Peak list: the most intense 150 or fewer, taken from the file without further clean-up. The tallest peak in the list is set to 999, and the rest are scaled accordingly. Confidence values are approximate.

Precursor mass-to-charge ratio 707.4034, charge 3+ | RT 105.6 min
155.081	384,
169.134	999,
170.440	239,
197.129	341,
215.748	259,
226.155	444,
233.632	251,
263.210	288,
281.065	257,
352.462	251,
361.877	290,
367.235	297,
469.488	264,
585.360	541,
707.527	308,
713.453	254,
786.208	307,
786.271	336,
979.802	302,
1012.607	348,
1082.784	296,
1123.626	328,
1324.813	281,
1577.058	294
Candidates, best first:
1. IGPVLDSNALQAEVKPVLEK: low
Fragment annotation:
585.360,y5
713.453,y6
1012.607,y9
367.235,b4
1123.626,y10-NH3

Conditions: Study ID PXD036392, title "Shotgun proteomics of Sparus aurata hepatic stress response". Origin (species): Sparus aurata. The sample: material: liver; trial: overcrowding; time: 54 days. The peptides come from proteins digested with trypsin. Instrument used: Q Exactive.